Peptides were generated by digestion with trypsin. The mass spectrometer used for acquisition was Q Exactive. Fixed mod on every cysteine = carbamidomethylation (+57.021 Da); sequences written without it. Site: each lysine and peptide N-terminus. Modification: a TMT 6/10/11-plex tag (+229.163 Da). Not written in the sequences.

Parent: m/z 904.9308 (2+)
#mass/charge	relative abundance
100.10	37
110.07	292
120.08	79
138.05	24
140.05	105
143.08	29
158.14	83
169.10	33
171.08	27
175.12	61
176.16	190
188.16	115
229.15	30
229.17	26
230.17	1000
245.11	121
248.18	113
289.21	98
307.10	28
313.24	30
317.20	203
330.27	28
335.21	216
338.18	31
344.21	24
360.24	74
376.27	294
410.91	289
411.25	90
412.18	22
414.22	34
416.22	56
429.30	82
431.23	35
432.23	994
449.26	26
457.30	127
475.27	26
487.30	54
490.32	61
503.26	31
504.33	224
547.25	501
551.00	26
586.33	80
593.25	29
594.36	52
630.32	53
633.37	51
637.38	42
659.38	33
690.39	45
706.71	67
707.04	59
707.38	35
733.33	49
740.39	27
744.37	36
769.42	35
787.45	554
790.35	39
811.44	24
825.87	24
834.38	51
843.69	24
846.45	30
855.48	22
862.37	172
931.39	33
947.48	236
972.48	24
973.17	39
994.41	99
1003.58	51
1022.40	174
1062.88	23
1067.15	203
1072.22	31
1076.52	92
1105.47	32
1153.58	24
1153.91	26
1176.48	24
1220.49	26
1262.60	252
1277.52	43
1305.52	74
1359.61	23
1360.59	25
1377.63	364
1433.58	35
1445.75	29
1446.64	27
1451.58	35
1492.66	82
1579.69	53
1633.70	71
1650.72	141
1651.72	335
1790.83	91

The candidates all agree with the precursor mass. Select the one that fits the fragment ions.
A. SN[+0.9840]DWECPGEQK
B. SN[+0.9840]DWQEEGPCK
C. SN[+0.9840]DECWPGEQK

A, which is SN[+0.9840]DWECPGEQK.

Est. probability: 99%
Ions assigned: {"376.27": "y1", "504.33": "y2", "633.37": "y3", "690.39": "y4", "787.45": "y5", "947.48": "y6", "1076.52": "y7", "1262.60": "y8", "1377.63": "y9", "1492.66": "y10", "317.20": "b1", "432.23": "b2", "547.25": "b3", "733.33": "b4", "862.37": "b5", "1022.40": "b6", "1176.48": "b8", "1305.52": "b9", "1433.58": "b10", "487.30": "y2-NH3", "1359.61": "y9-H2O", "1360.59": "y9-NH3", "414.22": "b2-H2O", "289.21": "a1", "834.38": "a5", "994.41": "a6", "1277.52": "a9", "412.18": "internal-PGEQ", "230.17": "tag ion"}